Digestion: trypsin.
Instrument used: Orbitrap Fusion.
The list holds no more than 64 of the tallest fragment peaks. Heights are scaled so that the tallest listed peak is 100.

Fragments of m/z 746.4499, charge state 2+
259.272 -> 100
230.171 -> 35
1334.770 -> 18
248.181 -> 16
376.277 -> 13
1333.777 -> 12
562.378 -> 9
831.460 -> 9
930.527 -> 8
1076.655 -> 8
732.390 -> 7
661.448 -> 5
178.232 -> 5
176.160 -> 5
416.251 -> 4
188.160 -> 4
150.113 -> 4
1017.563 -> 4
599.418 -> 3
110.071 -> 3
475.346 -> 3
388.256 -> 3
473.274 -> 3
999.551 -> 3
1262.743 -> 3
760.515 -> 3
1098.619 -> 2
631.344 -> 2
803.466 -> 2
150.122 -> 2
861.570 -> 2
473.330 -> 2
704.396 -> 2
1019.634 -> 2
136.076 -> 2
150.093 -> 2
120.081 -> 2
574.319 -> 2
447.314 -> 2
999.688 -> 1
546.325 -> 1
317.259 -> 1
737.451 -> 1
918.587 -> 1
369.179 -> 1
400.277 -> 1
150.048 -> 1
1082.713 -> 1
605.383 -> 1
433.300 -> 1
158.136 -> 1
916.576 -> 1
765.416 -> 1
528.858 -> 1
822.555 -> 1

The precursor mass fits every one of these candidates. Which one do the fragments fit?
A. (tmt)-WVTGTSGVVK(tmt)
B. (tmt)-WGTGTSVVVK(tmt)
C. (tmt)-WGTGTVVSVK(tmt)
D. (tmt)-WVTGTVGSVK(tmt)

Candidate C.

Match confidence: confident, 99%
Matched peaks: 230.17 is cleaved tag, 376.28 is y1, 562.38 is y3, 831.46 is b6, 930.53 is b7, 1076.66 is y9, 732.39 is b5, 661.45 is y4, 416.25 is b1, 1017.56 is b8, 475.35 is y2, 388.26 is a1, 473.27 is b2, 999.55 is b8-H2O, 760.52 is y5, 1098.62 is b9-H2O, 631.34 is b4, 803.47 is a6, 861.57 is y6, 704.40 is a5, 1019.63 is y8, 574.32 is b3, 546.33 is a3, 737.45 is prec-H2O^2, 918.59 is y7